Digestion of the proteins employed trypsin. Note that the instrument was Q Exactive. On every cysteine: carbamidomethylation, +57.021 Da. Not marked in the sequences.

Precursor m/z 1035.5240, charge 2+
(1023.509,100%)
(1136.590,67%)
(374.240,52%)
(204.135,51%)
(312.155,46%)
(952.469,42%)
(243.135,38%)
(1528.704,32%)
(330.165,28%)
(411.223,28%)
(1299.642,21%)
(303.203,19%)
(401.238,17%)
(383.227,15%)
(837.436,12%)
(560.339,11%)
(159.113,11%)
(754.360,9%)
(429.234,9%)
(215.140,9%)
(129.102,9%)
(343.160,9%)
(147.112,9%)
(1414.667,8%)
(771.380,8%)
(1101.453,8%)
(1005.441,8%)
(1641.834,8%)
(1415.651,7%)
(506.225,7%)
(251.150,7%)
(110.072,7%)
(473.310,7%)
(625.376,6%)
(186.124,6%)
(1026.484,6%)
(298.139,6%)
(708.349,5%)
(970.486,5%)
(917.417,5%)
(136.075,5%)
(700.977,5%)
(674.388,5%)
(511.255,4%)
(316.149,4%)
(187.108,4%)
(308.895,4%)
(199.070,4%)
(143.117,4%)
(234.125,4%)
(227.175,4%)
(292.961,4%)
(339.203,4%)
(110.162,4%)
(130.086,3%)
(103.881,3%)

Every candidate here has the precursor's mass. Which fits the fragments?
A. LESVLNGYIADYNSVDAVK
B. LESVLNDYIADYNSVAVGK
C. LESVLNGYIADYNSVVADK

B fits best. Matched b and y ions: 7 for A, 19 for B and 7 for C.

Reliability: 99%
Assigned peaks: {"129.102": "y1-H2O", "130.086": "y1-NH3", "136.075": "imm(Y)", "147.112": "y1", "186.124": "y2-H2O", "187.108": "y2-NH3", "204.135": "y2", "215.140": "a2", "243.135": "b2", "298.139": "int(ESV-H2O)", "303.203": "y3", "312.155": "b3-H2O", "316.149": "int(ESV)", "330.165": "b3", "343.160": "int(LND)", "374.240": "y4", "401.238": "a4", "411.223": "b4-H2O", "429.234": "b4", "473.310": "y5", "506.225": "int(LNDY)", "560.339": "y6", "674.388": "y7", "754.360": "b7-NH3", "771.380": "b7", "837.436": "y8", "917.417": "b8-NH3", "952.469": "y9", "970.486": "y18-NH3++", "1023.509": "y10", "1136.590": "y11", "1299.642": "y12", "1414.667": "y13", "1528.704": "y14", "1641.834": "y15"}